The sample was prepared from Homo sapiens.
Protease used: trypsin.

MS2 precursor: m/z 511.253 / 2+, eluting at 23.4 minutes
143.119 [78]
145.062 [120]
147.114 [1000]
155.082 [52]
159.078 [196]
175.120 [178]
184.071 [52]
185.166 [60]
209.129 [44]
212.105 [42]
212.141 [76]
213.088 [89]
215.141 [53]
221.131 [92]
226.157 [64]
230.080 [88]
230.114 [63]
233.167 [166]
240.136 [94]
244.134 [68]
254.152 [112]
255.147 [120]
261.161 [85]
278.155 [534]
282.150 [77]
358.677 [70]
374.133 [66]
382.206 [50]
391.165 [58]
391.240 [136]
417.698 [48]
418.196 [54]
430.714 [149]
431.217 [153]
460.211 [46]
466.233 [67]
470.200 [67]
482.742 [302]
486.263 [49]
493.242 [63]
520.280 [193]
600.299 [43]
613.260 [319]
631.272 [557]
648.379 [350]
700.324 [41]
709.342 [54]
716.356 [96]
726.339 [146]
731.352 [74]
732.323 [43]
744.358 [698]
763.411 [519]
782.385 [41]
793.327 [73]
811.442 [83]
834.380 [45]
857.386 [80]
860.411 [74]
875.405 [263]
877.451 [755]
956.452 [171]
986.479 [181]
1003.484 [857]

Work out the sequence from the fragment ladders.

A neutral mass of 1020.491 Da follows from the precursor at m/z 511.253 with charge 2+.

y ladder, read from the C-terminal end, beginning with water plus a proton (19.018):
y1 147.114: +128.096 = K
y2 278.155: +131.041 = M
y3 391.240: +113.085 = L/I
y4 520.280: +129.040 = E
y5 648.379: +128.099 = K
y6 763.411: +115.032 = D
y7 877.451: +114.040 = N
Step from the final y ion to the whole peptide (MH+): 144.05 = perhaps G + S (order unknown)

The b ladder begins at 1.007 (a proton) and is read from the N-terminus:
b2 145.062: +144.055 = perhaps G + S (order unknown)
b4 374.133: +229.071 = perhaps D + N (order unknown)
b6 631.272: +257.139 = perhaps E + K, or R + T (order unknown)
b7 744.358: +113.086 = L/I
b8 875.405: +131.047 = M
Delta (MH+ - H2O - last b): 128.08 = K

That gives [144.055 Da]NDKELMK; these steps do not settle the rest. L = Leu or Ile.

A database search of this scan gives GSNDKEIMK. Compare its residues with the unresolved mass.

GS weighs 144.053, for the gap of 144.055.
The peptide's calculated mass is 1020.491 Da.

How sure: 0.99
Labelled peaks:
b2 145.062
y1 147.114
internal ND 230.080
y2 278.155
b4 374.133
y6^2 382.206
y3 391.240
y7-17^2 430.714
y7-17^2 isotope 431.217
y8^2 482.742
internal DKEI 486.263
y4 520.280
b6-18 613.260
b6 631.272
y5 648.379
b7 744.358
y6 763.411
b8-18 857.386
b8 875.405
y7 877.451